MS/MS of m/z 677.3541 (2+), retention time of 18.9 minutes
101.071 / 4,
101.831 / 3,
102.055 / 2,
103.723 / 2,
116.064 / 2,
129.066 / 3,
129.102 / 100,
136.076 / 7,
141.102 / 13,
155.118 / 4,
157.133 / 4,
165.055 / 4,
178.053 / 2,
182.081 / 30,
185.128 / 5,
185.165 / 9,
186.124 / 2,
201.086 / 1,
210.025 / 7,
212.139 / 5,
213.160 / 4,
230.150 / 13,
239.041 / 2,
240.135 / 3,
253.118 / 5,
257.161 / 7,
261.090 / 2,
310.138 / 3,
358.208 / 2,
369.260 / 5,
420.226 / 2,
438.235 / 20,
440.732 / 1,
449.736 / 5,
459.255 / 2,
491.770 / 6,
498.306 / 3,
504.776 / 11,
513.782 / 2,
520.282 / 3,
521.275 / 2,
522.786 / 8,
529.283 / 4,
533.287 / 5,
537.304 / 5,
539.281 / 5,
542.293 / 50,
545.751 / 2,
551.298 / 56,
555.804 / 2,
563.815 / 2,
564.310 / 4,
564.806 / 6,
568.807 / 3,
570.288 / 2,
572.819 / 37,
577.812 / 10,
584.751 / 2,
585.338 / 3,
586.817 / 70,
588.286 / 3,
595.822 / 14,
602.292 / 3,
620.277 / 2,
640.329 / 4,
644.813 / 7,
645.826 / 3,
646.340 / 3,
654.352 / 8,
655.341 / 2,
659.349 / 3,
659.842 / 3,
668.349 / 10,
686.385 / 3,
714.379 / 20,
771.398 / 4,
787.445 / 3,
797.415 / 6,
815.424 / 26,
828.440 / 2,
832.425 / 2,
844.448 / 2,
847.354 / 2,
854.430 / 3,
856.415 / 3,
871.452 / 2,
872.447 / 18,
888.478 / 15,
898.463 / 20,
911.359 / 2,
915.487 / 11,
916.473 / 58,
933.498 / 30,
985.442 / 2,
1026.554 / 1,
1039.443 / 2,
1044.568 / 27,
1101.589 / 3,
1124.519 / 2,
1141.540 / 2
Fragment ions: 182.081 y1+, 253.118 y2+, 310.138 y3+, 438.235 y4+, 539.281 y5+, 640.329 y6+, 985.442 y9+, 1141.540 y10+, 213.160 b2+, 369.260 b3+, 498.306 b4+, 585.338 b5+, 714.379 b6+, 815.424 b7+, 916.473 b8+, 1044.568 b9+, 522.786 b9++, 1101.589 b10+, 551.298 b10++, 586.817 b11++, 420.226 y4-H2O+, 521.275 y5-H2O+, 1124.519 y10-NH3+, 797.415 b7-H2O+, 898.463 b8-H2O+, 449.736 b8-H2O++, 1026.554 b9-H2O+, 513.782 b9-H2O++, 542.293 b10-H2O++, 577.812 b11-H2O++, 185.165 a2+, 686.385 a6+, 888.478 a8+, 668.349 parent-H2O++, 101.071 int. GA-CO, 129.066 int. GA, 186.124 int. KG, 212.139 int. TK-H2O, 230.150 int. TK, 257.161 int. KGA, 358.208 int. TKGA, 102.055 imm. E, 136.076 imm. Y
Match: LVRESETTKGAY (0.99)
Precursor error: +0.0 ppm; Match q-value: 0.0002; Neutral mass: 1352.694 Da

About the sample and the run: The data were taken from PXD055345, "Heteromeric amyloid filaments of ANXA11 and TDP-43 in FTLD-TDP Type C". Species of origin: Homo sapiens. Recorded for this sample: material: prefrontal cortex, sarkosyl-insoluble filament extract; clinical group: FTLD-TDP type C; extract: sarkosyl-insoluble, chymotrypsin digest; fraction: 1. Peptides were generated by digestion with chymotrypsin. Instrument: Q Exactive Plus, HCD.